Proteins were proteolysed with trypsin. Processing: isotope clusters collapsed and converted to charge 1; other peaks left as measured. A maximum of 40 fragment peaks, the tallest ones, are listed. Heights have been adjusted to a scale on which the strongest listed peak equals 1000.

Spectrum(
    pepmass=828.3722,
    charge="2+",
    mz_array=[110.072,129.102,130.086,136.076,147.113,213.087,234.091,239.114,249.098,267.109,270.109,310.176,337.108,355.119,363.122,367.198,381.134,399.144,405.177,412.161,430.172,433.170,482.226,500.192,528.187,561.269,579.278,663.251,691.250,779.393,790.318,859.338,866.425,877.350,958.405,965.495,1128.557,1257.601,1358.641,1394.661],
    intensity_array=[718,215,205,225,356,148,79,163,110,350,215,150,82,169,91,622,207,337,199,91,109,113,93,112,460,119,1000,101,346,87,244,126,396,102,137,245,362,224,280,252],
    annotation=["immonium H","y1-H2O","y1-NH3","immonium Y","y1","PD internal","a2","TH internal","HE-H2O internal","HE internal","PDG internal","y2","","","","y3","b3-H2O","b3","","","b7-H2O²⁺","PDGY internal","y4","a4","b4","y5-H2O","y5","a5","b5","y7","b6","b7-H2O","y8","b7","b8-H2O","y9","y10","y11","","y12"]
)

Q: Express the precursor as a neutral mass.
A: With 1.00728 as the proton mass, (m/z − 1.00728) × 2 = 1654.730 Da.

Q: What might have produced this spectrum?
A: C[+57.0215]THEYVSVTPDGYK
Match probability: 99%
Close rivals: nothing close

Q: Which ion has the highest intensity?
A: m/z 579.278: y5, the last 5 residues (PDGYK), charge 1+.

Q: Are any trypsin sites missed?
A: It has none.

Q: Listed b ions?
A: b3, b4, b5, b6 and b7.